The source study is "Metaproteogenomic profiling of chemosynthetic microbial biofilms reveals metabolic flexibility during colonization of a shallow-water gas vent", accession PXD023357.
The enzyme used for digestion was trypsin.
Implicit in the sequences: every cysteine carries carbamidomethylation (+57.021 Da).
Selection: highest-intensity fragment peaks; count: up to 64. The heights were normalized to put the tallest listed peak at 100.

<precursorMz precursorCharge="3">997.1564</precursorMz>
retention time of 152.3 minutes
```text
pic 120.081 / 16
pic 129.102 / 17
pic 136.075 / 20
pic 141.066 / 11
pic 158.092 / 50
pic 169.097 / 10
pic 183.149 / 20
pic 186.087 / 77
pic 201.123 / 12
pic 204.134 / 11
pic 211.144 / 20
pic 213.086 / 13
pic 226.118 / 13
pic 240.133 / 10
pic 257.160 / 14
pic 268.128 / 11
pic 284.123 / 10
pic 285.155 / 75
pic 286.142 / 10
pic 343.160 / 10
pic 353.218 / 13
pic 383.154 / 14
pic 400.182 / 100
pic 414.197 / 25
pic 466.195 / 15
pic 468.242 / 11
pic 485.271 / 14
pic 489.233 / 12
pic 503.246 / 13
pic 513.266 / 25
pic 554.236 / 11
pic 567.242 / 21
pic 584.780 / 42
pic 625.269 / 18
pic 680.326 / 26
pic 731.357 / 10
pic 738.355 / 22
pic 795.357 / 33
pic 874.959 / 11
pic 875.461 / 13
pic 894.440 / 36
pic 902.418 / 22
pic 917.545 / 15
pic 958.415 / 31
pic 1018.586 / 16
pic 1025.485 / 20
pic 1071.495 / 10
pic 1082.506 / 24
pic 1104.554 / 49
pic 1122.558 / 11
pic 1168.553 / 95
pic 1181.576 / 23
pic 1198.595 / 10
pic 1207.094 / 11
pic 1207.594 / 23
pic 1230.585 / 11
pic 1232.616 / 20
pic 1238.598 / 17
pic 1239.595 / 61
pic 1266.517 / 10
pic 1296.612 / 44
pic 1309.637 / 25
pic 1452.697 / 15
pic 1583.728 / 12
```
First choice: NAVDIPGFDHALGVMGVGAPLYDLTM[Oxidation]DGK - 99%
Elemental formula: C132H205N33O42S2
Theoretical neutral mass: 2988.4361 Da
Mass error: +3.8 ppm
Bond coverage: 16 of 28
Measured neutral mass: 2988.447 Da
Labelled peaks:
imm(F): 120.081
y1-H2O: 129.102
imm(Y): 136.075
a2: 158.092
int. AP: 169.097
int. IP-CO: 183.149
b2: 186.087
y2: 204.134
int. IP: 211.144
int. GAP: 226.118
a3: 257.160
b3-NH3: 268.128
y5 2+: 284.123
b3: 285.155
b4-NH3: 383.154
b4: 400.182
y4: 466.195
a5: 485.271
int. PLYD: 489.233
y5-CH4SO: 503.246
b5: 513.266
int. PGFDH: 554.236
y5: 567.242
y10 2+: 584.780
int. PGFDHA: 625.269
y6: 680.326
y7-CH4SO: 731.357
y7: 795.357
y8: 958.415
y9: 1071.495
y10-CH4SO: 1104.554
y10: 1168.553
y24-NH3 2+: 1230.585
y12-CH4SO: 1232.616
y11: 1239.595
y12: 1296.612
y14: 1452.697
y15: 1583.728